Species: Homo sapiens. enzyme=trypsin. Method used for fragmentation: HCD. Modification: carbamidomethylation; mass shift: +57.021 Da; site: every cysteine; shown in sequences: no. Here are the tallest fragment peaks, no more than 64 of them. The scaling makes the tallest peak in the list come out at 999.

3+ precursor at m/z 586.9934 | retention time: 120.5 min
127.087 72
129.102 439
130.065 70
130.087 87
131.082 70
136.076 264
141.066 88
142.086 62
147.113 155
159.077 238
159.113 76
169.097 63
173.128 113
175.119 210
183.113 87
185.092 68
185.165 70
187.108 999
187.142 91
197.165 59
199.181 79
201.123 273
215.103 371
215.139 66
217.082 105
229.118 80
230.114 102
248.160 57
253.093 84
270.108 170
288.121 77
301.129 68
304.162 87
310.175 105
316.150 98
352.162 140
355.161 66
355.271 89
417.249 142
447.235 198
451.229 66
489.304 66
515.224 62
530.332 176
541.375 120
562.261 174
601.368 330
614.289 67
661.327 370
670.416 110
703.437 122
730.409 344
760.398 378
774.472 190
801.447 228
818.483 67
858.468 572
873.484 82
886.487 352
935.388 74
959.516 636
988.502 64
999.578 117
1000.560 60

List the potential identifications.
KLISVETDIVVDHYK
ID confidence: 0.99
Other contenders: none in contention

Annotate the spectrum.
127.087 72 ?
129.102 439 y1-H2O
130.065 70 ?
130.087 87 y1-NH3
131.082 70 ?
136.076 264 imm. Y
141.066 88 ?
142.086 62 ?
147.113 155 y1
159.077 238 ?
159.113 76 ?
169.097 63 ?
173.128 113 ?
175.119 210 ?
183.113 87 ?
185.092 68 ?
185.165 70 ?
187.108 999 ?
187.142 91 ?
197.165 59 ?
199.181 79 ?
201.123 273 ?
215.103 371 ?
215.139 66 ?
217.082 105 ?
229.118 80 ?
230.114 102 ?
248.160 57 ?
253.093 84 ?
270.108 170 ?
288.121 77 ?
301.129 68 ?
304.162 87 ?
310.175 105 y2
316.150 98 ?
352.162 140 internal VDH
355.161 66 ?
355.271 89 b3
417.249 142 ?
447.235 198 y3
451.229 66 internal VVDH
489.304 66 ?
515.224 62 internal VDHY
530.332 176 ?
541.375 120 b5
562.261 174 y4
601.368 330 ?
614.289 67 ?
661.327 370 y5
670.416 110 b6
703.437 122 ?
730.409 344 ?
760.398 378 y6
774.472 190 ?
801.447 228 ?
818.483 67 ?
858.468 572 ?
873.484 82 y7
886.487 352 b8
935.388 74 ?
959.516 636 ?
988.502 64 y8
999.578 117 b9
1000.560 60 ?
Further peaks fit a co-eluting peptide: DVTGAEALLER (2+, m/z 587.31): y1 at 175.119 | b2 at 215.103 | y2 at 304.162 | b3 at 316.150 | y3 at 417.249 | y4 at 530.332 | y5 at 601.368 | y6 at 730.409 | y7 at 801.447 | y8 at 858.468 | y9 at 959.516